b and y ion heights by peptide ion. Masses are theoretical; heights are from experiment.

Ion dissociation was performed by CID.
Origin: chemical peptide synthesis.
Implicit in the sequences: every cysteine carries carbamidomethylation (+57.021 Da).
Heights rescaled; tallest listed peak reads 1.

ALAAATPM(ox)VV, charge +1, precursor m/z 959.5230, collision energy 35
364.19;0.02 y3+
461.24;1.00 y4+
499.29;0.07 b6+
562.29;0.17 y5+
633.33;0.02 y6+
704.36;0.05 y7+
743.38;0.04 b8+
775.40;0.06 y8+
842.44;0.37 b9+

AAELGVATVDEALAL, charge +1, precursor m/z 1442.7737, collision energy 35
541.30;0.03 b6+
612.34;0.05 b7+
713.38;0.05 b8+
812.45;0.06 b9+
831.45;0.02 y8+
902.48;0.02 y9+
927.48;0.14 b10+
1056.52;0.09 b11+
1127.56;0.32 b12+
1171.66;0.03 y12+
1240.64;0.65 b13+
1311.68;1.00 b14+

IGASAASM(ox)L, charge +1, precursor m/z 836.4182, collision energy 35
242.15;0.01 b3+
279.14;0.18 y2+
329.18;0.01 b4+
366.17;0.35 y3+
400.22;0.14 b5+
437.21;0.44 y4+
471.26;0.54 b6+
508.24;0.42 y5+
558.29;0.24 b7+
595.28;0.46 y6+
666.31;0.44 y7+
705.32;1.00 b8+
723.33;0.33 y8+

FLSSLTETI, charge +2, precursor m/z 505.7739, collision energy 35
233.15;0.48 y2+
261.16;0.25 b2+
348.19;0.19 b3+
362.19;0.35 y3+
435.22;0.10 b4+
463.24;1.00 y4+
548.31;0.75 b5+
576.32;0.17 y5+
649.36;0.33 b6+
663.36;0.08 y6+
750.39;0.77 y7+
778.40;0.21 b7+
879.45;0.58 b8+